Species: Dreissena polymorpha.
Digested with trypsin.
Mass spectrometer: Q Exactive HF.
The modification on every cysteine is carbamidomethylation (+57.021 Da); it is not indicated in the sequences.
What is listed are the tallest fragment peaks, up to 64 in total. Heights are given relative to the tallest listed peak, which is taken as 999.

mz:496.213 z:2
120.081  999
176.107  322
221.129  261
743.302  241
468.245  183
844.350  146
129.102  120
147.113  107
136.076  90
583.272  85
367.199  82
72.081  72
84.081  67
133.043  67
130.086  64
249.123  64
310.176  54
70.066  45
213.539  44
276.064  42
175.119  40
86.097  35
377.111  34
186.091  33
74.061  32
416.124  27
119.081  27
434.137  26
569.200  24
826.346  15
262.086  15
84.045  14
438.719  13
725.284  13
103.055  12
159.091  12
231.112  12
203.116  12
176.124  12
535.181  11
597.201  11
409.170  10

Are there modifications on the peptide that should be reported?
Modifications to report: none.

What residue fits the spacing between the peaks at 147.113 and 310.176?
The observed gap, 163.063, agrees with the residue mass of tyrosine (Y), 163.063.

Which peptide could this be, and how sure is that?
1) FTCDTGYK (0.99)

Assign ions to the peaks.
imm(F) = 120.081; a(2) = 221.129; y(6) = 743.302; y(4) = 468.245; y(7) = 844.350; y(1)-H2O = 129.102; y(1) = 147.113; imm(Y) = 136.076; y(5) = 583.272; y(3) = 367.199; imm(K-NH3) = 84.081; imm(C(cam)) = 133.043; y(1)-NH3 = 130.086; b(2) = 249.123; y(2) = 310.176; int. CD = 276.064; int. TCD = 377.111; imm(T) = 74.061; int. CDTG = 434.137; y(7)-H2O = 826.346; int. TC = 262.086; b(2)-H2O = 231.112

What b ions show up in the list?
b2.

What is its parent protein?
Sushi, von Willebrand factor type A, EGF and pentraxin domain-containing protein 1 (DPMN_082738, A0A9D3Y9T2), residues 465 to 472 (shared; other genes: 1).